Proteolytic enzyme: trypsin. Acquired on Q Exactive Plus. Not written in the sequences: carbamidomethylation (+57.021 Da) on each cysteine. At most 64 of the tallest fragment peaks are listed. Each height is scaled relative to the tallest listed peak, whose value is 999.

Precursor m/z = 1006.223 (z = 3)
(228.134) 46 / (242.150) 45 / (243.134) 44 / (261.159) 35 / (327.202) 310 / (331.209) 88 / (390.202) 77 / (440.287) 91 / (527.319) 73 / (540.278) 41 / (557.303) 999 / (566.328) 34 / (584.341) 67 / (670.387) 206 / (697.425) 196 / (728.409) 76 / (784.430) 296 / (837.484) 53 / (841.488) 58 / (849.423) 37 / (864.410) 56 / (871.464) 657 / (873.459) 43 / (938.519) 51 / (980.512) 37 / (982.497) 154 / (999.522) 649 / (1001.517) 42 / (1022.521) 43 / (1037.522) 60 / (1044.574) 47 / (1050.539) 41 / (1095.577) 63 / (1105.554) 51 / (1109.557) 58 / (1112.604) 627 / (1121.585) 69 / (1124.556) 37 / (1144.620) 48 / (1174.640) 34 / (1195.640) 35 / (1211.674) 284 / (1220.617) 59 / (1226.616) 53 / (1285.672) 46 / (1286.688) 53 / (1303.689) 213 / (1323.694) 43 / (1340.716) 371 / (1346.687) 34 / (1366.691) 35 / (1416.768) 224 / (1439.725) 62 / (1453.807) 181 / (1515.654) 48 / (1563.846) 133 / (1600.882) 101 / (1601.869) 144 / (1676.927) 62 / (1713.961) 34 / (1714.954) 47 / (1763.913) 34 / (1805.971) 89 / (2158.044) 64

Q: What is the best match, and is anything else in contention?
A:
1. VVQISGLSATFAEIFLEVLQSNLPEGVR (high, 99%)

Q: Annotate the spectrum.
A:
  331.209 y3
  557.303 y5
  670.387 y6
  784.430 y7
  871.464 y8
  999.522 y9
  1112.604 y10
  1211.674 y11
  1340.716 y12
  1453.807 y13
  1600.882 y14
  1713.961 y15
  327.202 b3
  440.287 b4
  527.319 b5
  584.341 b6
  697.425 b7
  1174.640 b12
  1303.689 b13
  1416.768 b14
  1563.846 b15
  1676.927 b16
  1805.971 b17
  540.278 y5-NH3
  982.497 y9-NH3
  1095.577 y10-NH3
  1323.694 y12-NH3
  566.328 b6-H2O
  837.484 b9-H2O
  1285.672 b13-H2O
  228.134 internal-VQ
  242.150 internal-QI
  243.134 internal-EI
  261.159 internal-IF
  390.202 internal-EIF
  1714.954 y15 isotope

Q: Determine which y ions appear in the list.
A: y3, y5, y6, y7, y8, y9, y10, y11, y12, y13, y14 and y15.